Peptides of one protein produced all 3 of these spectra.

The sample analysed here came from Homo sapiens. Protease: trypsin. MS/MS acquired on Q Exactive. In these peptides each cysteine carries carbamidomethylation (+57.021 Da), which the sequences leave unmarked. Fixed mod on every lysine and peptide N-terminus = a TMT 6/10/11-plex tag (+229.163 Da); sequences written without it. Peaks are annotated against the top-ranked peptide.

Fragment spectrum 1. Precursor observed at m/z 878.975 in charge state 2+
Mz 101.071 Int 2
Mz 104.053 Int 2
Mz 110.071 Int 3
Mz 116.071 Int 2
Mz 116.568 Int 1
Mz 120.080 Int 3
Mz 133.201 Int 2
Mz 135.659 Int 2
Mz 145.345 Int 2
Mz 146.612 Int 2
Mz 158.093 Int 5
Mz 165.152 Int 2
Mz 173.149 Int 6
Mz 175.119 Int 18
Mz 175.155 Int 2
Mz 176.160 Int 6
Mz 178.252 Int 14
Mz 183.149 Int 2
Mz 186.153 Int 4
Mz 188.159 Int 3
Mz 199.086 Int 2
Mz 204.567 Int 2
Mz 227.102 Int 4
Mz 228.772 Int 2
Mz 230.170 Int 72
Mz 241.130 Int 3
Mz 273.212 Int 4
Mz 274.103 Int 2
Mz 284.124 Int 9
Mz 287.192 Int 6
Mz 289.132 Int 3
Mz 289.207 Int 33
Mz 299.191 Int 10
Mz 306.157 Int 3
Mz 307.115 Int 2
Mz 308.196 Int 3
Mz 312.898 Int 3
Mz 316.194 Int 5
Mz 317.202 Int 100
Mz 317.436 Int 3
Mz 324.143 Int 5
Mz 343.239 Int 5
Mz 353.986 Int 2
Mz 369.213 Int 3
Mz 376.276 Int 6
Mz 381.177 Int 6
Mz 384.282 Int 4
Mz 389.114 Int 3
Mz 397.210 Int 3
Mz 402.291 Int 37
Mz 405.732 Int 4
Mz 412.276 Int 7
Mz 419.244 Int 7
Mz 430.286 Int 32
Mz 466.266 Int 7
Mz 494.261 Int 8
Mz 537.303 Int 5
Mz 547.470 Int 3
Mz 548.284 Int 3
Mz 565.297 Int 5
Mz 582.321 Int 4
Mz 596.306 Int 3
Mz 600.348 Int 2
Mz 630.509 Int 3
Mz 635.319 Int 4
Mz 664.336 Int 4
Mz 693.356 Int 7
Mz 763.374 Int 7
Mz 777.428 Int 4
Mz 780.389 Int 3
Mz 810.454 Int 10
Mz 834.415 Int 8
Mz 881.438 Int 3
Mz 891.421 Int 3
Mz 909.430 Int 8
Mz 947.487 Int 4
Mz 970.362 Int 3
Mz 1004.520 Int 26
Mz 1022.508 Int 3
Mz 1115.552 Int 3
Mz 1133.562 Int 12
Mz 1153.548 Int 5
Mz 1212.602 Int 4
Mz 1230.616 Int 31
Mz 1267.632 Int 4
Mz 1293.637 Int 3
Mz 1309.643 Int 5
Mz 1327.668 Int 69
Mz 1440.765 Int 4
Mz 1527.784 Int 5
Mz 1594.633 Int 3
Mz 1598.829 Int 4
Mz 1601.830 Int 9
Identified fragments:
175.119,y1 +R
306.157,y2 +M
419.244,y3 +L
548.284,y4 +E
635.319,y5 +S
763.374,y6 +Q
834.415,y7 +A
1004.520,y9 +GL
1133.562,y10 +E
1230.616,y11 +P
1327.668,y12 +P
664.336,y12++
1440.765,y13 +I
317.202,b1 +S
430.286,b2 +I
810.454,b6
158.093,y1-NH3
289.132,y2-NH3
1115.552,y10-H2O
1212.602,y11-H2O
1309.643,y12-H2O
412.276,b2-H2O
289.207,a1
402.291,a2
227.102,int. PE
284.124,int. PEG
308.196,int. IPP
381.177,int. PPEG
397.210,int. PEGL
494.261,int. PPEGL
565.297,int. PPEGLA
596.306,int. PEGLAQ
101.071,Imm-Q
104.053,Imm-M
230.170,whole tag
Match: SIPPEGLAQSELMR
Confidence: confident, 99%

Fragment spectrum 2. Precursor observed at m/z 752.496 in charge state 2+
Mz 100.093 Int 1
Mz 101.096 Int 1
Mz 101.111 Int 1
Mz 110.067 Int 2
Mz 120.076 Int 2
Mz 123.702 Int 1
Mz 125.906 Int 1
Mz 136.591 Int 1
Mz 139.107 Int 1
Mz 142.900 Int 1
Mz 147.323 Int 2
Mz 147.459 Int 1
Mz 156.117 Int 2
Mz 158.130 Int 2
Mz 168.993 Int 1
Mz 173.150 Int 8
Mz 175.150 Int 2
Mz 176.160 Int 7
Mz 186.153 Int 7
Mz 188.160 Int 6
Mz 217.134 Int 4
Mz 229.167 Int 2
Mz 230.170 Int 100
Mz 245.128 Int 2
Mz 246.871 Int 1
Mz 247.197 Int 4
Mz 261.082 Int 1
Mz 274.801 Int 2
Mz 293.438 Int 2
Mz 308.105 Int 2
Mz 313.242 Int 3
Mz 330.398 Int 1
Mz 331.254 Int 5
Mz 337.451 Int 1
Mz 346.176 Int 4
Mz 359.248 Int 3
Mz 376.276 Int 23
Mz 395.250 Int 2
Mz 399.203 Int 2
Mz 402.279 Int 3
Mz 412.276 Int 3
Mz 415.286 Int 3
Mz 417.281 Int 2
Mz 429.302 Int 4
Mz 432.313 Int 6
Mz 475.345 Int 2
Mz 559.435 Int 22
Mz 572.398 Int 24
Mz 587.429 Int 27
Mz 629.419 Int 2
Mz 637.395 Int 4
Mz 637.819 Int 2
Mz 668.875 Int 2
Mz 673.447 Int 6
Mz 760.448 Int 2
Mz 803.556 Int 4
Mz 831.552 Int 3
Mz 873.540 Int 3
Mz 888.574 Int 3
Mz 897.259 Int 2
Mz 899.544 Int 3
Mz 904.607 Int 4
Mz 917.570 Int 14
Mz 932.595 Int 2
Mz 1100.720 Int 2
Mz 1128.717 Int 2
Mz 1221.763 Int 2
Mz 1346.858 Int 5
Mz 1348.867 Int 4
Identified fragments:
376.276,y1 +K
475.345,y2 +V
572.398,y3 +P
673.447,y4 +T
917.570,y6 +PF
587.429,b1 +K
831.552,b3 +PF
932.595,b4 +T
1128.717,b6 +PV
359.248,y1-NH3
559.435,a1
803.556,a3
904.607,a4
1100.720,a6
346.176,int. PFT
230.170,whole tag
Match: KPFTPVK
Confidence: confident, 98%

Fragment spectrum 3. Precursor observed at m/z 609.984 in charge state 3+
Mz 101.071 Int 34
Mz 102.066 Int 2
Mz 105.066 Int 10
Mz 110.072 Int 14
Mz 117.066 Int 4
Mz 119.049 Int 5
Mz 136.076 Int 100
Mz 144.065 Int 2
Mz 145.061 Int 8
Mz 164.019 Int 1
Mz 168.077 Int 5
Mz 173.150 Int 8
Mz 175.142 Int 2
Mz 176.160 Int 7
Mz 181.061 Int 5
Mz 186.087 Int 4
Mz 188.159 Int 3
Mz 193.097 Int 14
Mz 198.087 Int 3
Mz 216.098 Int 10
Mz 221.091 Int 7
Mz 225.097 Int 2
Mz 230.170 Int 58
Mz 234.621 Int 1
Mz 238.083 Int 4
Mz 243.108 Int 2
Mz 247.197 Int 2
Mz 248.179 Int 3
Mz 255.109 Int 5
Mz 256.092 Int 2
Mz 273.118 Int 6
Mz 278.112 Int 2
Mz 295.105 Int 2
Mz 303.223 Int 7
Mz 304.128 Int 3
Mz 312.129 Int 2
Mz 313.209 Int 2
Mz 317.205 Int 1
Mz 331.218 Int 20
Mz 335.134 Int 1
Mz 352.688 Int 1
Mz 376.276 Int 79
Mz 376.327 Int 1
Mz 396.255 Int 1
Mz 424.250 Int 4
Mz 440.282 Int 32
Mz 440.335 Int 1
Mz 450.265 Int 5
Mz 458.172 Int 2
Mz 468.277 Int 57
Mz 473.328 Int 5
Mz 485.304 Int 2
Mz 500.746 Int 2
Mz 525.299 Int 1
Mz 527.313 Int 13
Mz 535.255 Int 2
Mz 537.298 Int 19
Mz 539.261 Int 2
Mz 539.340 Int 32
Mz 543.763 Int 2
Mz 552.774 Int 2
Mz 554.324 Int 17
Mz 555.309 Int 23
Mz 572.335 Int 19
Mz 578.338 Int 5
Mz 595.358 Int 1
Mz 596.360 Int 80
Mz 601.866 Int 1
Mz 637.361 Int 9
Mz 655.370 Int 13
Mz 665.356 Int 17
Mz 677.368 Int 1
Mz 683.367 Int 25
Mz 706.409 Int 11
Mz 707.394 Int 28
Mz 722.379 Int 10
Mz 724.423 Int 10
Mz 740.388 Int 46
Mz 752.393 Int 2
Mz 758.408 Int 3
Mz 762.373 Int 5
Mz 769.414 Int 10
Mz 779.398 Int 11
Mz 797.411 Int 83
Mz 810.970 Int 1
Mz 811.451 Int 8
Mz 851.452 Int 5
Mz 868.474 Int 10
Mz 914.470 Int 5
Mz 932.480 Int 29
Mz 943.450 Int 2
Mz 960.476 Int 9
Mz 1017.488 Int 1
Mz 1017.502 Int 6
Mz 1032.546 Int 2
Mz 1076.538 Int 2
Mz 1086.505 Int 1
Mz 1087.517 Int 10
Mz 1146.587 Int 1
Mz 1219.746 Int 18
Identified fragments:
376.276,y1 +K
539.340,y2 +Y
596.360,y3 +G
724.423,y4 +Q
811.451,y5 +S
868.474,y6 +G
331.218,b1 +T
468.277,b2 +H
555.309,b3 +S
683.367,b4 +Q
740.388,b5 +G
797.411,b6 +G
960.476,b7 +Y
1017.502,b8 +G
706.409,y4-H2O
707.394,y4-NH3
851.452,y6-NH3
450.265,b2-H2O
537.298,b3-H2O
665.356,b4-H2O
722.379,b5-H2O
779.398,b6-H2O
943.450,b7-NH3
543.763,b9-H2O++
303.223,a1
440.282,a2
527.313,a3
655.370,a4
769.414,a6
932.480,a7
914.470,p++
117.066,int. GS-CO
145.061,int. GS
186.087,int. QG
193.097,int. GY-CO
198.087,int. SQ-H2O
216.098,int. SQ
221.091,int. GY
225.097,int. HS
243.108,int. QGG
255.109,int. SQG-H2O
273.118,int. SQG
278.112,int. GGY
335.134,int. GGYG
101.071,Imm-Q
110.072,Imm-H
136.076,Imm-Y
230.170,whole tag
Match: THSQGGYGSQGYK
Confidence: confident, 99%

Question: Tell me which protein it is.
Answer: Phenylalanine--tRNA ligase alpha subunit (FARSA, Q9Y285).

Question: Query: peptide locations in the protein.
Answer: SIPPEGLAQSELMR (83-96), THSQGGYGSQGYK (299-311), KPFTPVK (343-349).

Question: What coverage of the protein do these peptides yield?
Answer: 7%, that is 34 of 508 residues.